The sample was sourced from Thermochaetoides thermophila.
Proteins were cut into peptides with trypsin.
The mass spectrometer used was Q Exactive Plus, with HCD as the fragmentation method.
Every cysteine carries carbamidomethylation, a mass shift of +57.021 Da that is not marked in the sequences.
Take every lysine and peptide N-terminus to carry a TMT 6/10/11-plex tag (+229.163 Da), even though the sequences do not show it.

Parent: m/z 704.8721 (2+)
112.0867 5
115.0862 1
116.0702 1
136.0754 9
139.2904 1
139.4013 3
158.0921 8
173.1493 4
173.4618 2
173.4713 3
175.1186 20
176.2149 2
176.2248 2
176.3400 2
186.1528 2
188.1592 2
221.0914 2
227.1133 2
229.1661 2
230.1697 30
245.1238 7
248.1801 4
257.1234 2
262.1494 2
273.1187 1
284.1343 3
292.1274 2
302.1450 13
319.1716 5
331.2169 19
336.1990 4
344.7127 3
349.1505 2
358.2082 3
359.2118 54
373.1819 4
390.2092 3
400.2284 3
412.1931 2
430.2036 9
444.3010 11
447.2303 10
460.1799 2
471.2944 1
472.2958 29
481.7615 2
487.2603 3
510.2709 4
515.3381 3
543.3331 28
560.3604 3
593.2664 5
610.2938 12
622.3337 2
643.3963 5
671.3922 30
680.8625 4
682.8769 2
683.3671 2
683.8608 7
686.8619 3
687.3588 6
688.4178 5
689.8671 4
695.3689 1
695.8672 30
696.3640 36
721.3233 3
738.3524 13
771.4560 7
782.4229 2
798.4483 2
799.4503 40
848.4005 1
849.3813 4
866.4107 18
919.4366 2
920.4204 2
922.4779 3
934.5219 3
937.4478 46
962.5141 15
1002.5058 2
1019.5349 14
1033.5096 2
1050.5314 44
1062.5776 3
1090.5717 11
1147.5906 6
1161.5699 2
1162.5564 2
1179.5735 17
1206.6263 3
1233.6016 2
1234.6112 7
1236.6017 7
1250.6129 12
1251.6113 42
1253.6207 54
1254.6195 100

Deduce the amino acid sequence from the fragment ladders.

Precursor at m/z 704.8721 and 2+, hence neutral mass 1407.730 Da.

y series read C-terminus first; origin at water plus a proton (19.018):
y1 175.1186: +156.1008 = R
y2 262.1494: +87.0308 = S
y3 319.1716: +57.0222 = G
y4 390.2092: +71.0376 = A
y5 447.2303: +57.0211 = G
y6 610.2938: +163.0635 = Y
y7 738.3524: +128.0586 = Q
y8 866.4107: +128.0583 = Q
y9 937.4478: +71.0371 = A
y10 1050.5314: +113.0836 = L/I
Remaining mass between the last y ion and MH+: 358.21 = E with the terminal +229.16

b series, N-terminal residue first, counted from a proton (1.007):
b1 359.2118: +358.2045 = E with the terminal +229.16
b2 472.2958: +113.0840 = L/I
b3 543.3331: +71.0373 = A
b4 671.3922: +128.0591 = Q
b5 799.4503: +128.0581 = Q
b6 962.5141: +163.0638 = Y
b7 1019.5349: +57.0208 = G
b8 1090.5717: +71.0368 = A
b9 1147.5906: +57.0189 = G
From the final b ion to the full peptide (MH+, water subtracted): 243.14 = possibly R + S

Matched peptide: EIAQQYGAGSR. Calculated mass: 1407.731 Da. The mass differences alone cannot distinguish L from I.

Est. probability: 99%
Ion assignments:
m/z 112.0867: immonium R-NH3
m/z 136.0754: immonium Y
m/z 158.0921: y1-NH3
m/z 175.1186: y1
m/z 221.0914: int(YG)
m/z 230.1697: cleaved tag
m/z 245.1238: y2-NH3
m/z 257.1234: int(QQ)
m/z 262.1494: y2
m/z 273.1187: int(GAGS)
m/z 292.1274: int(QY)
m/z 302.1450: y3-NH3
m/z 319.1716: y3
m/z 331.2169: a1
m/z 349.1505: int(QYG)
m/z 359.2118: b1
m/z 373.1819: y4-NH3
m/z 390.2092: y4
m/z 430.2036: y5-NH3
m/z 444.3010: a2
m/z 447.2303: y5
m/z 472.2958: b2
m/z 515.3381: a3
m/z 543.3331: b3
m/z 593.2664: y6-NH3
m/z 610.2938: y6
m/z 643.3963: a4
m/z 671.3922: b4
m/z 695.8672: prec-H2O(2+)
m/z 696.3640: prec-NH3(2+)
m/z 721.3233: y7-NH3
m/z 738.3524: y7
m/z 771.4560: a5
m/z 782.4229: b5-NH3
m/z 799.4503: b5
m/z 848.4005: y8-H2O
m/z 849.3813: y8-NH3
m/z 866.4107: y8
m/z 919.4366: y9-H2O
m/z 920.4204: y9-NH3
m/z 934.5219: a6
m/z 937.4478: y9
m/z 962.5141: b6
m/z 1002.5058: b7-NH3
m/z 1019.5349: b7
m/z 1033.5096: y10-NH3
m/z 1050.5314: y10
m/z 1062.5776: a8
m/z 1090.5717: b8
m/z 1147.5906: b9